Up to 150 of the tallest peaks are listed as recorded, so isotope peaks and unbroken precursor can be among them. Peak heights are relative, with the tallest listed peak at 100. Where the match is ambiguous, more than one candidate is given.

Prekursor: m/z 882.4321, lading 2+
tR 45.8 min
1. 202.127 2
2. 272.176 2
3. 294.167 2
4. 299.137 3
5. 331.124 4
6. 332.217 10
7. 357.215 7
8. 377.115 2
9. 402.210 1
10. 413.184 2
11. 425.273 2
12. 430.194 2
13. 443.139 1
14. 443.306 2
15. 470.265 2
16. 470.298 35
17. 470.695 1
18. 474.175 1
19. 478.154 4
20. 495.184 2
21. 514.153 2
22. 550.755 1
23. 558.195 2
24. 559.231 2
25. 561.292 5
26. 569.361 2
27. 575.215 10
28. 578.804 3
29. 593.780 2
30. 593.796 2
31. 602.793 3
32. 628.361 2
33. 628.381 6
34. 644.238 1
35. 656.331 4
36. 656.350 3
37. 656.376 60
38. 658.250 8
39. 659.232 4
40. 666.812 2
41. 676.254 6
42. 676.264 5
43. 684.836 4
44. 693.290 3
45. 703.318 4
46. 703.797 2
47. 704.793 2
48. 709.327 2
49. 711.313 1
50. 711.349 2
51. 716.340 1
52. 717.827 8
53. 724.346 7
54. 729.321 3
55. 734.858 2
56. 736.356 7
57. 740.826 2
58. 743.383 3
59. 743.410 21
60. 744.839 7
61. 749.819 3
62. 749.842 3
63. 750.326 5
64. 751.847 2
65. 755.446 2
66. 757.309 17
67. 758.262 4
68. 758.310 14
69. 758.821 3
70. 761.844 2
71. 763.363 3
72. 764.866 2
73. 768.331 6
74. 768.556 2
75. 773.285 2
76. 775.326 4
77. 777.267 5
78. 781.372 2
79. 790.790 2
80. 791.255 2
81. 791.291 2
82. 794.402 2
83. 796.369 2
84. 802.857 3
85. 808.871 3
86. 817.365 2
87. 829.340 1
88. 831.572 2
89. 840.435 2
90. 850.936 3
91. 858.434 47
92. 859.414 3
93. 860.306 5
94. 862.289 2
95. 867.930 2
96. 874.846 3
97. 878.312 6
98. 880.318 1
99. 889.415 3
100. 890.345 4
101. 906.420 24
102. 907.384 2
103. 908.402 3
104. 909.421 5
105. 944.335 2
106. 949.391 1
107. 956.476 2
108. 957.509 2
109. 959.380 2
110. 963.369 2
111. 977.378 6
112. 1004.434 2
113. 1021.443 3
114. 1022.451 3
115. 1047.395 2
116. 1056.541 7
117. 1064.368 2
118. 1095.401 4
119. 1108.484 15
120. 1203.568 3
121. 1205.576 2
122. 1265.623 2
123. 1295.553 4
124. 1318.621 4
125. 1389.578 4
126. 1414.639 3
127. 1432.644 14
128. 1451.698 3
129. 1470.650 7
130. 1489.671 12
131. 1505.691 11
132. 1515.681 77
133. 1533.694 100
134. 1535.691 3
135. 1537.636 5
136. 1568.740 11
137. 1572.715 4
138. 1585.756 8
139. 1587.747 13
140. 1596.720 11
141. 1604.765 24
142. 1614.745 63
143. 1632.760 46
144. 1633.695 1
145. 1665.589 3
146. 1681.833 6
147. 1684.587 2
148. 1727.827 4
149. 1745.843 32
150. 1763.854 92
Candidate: KDILWSDPTM[Oxidation]NDTVL (near certain, 99%)
Mass error: +2.8 ppm
Explained intensity: 62%
Precursor neutral mass: 1762.850 Da
Stretches of unproven order: K1-I3, P8-T9, N11-D12
What each peak is:
  331.124 internal NDT
  332.217 y(3)
  357.215 b(3)
  377.115 internal M[Oxidation]ND
  430.194 internal NDTV
  470.298 b(4)
  561.292 y(5)
  575.215 internal PTM[Oxidation]ND
  593.780 b(10)-NH3^2
  628.381 a(5)
  656.376 b(5)
  676.264 internal PTM[Oxidation]NDT
  743.410 b(6)
  840.435 b(7)-H2O
  858.434 b(7)
  906.420 y(8)
  1004.434 y(9)-NH3
  1021.443 y(9)
  1022.451 y(9)+i
  1056.541 b(9)
  1108.484 y(10)
  1203.568 b(10)
  1414.639 b(12)-H2O
  1432.644 b(12)
  1505.691 a(13)
  1515.681 b(13)-H2O
  1533.694 b(13)
  1604.765 a(14)
  1614.745 b(14)-H2O
  1632.760 b(14)
  1763.854 p

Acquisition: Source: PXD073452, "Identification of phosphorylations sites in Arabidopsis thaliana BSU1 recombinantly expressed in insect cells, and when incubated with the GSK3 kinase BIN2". The material is from Arabidopsis thaliana. Cleaved with chymotrypsin.